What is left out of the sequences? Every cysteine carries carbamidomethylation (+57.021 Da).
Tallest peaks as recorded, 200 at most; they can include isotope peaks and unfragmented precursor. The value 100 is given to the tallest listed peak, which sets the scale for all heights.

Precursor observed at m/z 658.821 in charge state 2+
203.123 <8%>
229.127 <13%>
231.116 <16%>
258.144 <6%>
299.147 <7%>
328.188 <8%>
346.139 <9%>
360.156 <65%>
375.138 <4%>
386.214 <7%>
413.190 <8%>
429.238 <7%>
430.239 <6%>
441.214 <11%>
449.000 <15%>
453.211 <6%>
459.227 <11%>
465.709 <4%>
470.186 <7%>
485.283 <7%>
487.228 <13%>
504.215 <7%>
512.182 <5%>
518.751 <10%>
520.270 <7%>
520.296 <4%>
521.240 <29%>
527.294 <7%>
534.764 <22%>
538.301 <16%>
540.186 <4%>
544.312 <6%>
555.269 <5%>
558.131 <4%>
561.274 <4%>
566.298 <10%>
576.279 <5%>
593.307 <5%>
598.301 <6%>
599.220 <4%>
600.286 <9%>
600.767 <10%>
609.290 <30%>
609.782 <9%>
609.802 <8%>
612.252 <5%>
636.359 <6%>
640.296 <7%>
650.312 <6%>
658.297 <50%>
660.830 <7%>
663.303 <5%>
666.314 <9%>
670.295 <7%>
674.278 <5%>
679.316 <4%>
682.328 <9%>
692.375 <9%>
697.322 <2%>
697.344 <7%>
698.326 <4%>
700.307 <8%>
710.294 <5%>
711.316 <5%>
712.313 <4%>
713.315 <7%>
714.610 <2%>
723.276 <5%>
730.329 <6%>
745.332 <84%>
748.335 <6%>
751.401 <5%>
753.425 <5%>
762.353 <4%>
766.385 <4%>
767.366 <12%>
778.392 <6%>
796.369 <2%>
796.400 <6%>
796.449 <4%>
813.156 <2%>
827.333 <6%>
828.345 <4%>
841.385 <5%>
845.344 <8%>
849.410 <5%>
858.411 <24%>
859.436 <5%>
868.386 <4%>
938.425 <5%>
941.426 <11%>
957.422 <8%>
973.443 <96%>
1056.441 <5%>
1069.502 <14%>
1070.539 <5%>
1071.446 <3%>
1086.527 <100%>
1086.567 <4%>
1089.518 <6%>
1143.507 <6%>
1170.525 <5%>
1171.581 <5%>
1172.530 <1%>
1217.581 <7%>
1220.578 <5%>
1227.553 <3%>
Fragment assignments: [(521.240, "y4"), (745.332, "y6"), (858.411, "y7"), (973.443, "y8"), (487.228, "y8²⁺"), (1086.527, "y9"), (1217.581, "y10"), (609.290, "y10²⁺"), (231.116, "b2"), (459.227, "b4"), (796.400, "b7"), (1170.525, "b10"), (258.144, "y2-H2O"), (504.215, "y4-NH3"), (640.296, "y5-H2O"), (841.385, "y7-NH3"), (1069.502, "y9-NH3"), (534.764, "y9-H2O²⁺"), (600.286, "y10-H2O²⁺"), (600.767, "y10-NH3²⁺"), (441.214, "b4-H2O"), (778.392, "b7-H2O"), (203.123, "a2"), (650.312, "precursor-NH3²⁺"), (429.238, "internal-IDLS"), (453.211, "internal-DLSH"), (470.186, "internal-SHMN")]
Candidate: VMIDLSHMNEK [99%]
Chemical formula: C55H93N15O18S2 | Intensity explained: 48% | Cleavages seen: 7 of 10 | Source protein: Renal dipeptidase family protein (BruAb2_0572, Q578E5) | Protein positions: 195-205 | Taxon: Brucella abortus | Neutral mass: 1315.627 Da | Residues the ladder does not order: S6-H7, M8-E10

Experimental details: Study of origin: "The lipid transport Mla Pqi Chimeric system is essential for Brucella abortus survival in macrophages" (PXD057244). The origin of the sample is Brucella abortus. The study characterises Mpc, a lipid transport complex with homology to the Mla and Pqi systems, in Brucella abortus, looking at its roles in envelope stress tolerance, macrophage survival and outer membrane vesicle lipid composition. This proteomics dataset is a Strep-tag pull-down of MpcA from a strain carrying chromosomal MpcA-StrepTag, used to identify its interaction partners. Experimental condition: material: cell lysate; extract: Strep-tag affinity pull-down of MpcA (MagStrep XT beads). Enzymatic digestion was performed using trypsin. MS used: timsTOF Pro.